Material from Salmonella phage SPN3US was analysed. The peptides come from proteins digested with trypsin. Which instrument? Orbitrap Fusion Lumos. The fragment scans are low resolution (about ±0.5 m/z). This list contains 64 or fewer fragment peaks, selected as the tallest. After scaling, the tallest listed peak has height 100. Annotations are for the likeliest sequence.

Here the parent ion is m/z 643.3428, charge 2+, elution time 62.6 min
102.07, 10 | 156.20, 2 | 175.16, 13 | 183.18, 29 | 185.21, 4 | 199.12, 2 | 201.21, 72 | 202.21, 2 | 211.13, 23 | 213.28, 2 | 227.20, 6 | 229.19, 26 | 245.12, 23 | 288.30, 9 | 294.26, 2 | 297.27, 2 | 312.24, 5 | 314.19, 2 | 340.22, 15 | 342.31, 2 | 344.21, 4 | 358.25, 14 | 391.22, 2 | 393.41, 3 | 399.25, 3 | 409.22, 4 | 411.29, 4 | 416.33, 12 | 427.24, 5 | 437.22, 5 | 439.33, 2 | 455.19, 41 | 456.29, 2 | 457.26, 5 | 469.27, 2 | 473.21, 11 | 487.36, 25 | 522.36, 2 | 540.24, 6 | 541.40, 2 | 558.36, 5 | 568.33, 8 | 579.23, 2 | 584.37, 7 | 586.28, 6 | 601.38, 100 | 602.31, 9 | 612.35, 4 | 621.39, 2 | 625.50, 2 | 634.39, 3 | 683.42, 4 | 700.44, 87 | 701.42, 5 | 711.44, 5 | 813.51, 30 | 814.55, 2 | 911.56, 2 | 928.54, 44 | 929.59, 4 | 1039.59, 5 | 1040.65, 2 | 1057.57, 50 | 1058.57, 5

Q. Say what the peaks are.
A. 102.07 a1, 175.16 y1, 201.21 a2, 211.13 b2-H2O, 229.19 b2, 288.30 y2, 340.22 b3-H2O, 358.25 b3, 399.25 y3-NH3, 416.33 y3, 455.19 b4-H2O, 456.29 b4-H2O M+1, 469.27 y4-H2O, 473.21 b4, 487.36 y4, 558.36 a5, 568.33 b5-H2O, 584.37 y5-NH3, 586.28 b5, 601.38 y5, 602.31 y5 M+1, 634.39 p-H2O^2, 683.42 y6-NH3, 700.44 y6, 701.42 y6 M+1, 813.51 y7, 814.55 y7 M+1, 911.56 y8-NH3, 928.54 y8, 929.59 y8 M+1, 1039.59 y9-H2O, 1057.57 y9, 1058.57 y9 M+1

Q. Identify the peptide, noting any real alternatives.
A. EVEDLVNAQIR
Posterior probability: 0.99